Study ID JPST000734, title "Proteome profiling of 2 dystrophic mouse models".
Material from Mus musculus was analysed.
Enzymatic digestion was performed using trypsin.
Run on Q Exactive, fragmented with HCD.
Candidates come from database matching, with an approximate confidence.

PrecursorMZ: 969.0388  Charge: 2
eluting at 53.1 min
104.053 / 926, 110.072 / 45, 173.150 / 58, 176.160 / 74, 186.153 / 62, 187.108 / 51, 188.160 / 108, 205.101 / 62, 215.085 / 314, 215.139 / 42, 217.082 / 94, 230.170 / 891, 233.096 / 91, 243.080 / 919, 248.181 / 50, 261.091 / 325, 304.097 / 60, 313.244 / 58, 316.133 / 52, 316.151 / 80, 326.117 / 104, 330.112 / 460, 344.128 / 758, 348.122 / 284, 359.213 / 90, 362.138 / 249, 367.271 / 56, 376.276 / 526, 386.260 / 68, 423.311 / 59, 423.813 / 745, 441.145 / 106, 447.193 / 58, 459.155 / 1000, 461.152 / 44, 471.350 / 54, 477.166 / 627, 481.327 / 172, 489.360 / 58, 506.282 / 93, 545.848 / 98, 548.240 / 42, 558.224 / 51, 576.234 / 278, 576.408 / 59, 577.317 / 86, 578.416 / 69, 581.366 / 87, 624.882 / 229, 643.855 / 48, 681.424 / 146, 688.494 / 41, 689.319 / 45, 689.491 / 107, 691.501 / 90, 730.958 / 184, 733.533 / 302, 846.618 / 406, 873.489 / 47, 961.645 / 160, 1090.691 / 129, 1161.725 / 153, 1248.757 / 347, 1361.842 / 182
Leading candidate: [+42.0106]-SMTDVLSAEDIK[+229.1629]K[+229.1629] 99%
Modified residues: acetylation on the N-terminus, a TMT 6/10/11-plex tag on K12 and a TMT 6/10/11-plex tag on K13
Monoisotopic mass: 1936.0593 Da
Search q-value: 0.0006
Protein: Parvalbumin alpha (Pvalb, P32848)
Residues: 2-14
Species: Mus musculus
Measured neutral mass: 1936.063 Da
Residues the ladder does not order: S1-M2
Ion assignments: 104.053 [immonium M], 217.082 [int(TD)], 230.170 [intact tag], 233.096 [a2], 243.080 [b2-H2O], 261.091 [b2], 316.151 [int(TDV)], 330.112 [int(MTD-H2O)], 344.128 [b3-H2O], 348.122 [int(MTD)], 362.138 [b3], 376.276 [y1], 447.193 [int(MTDV)], 459.155 [b4-H2O], 471.350 [int(IK[+229.1629])], 477.166 [b4], 548.240 [a5], 558.224 [b5-H2O], 576.234 [b5], 581.366 [y6++], 624.882 [y7++], 681.424 [y8++], 689.319 [b6], 730.958 [y9++], 733.533 [y2], 846.618 [y3], 961.645 [y4], 1090.691 [y5], 1161.725 [y6], 1248.757 [y7], 1361.842 [y8]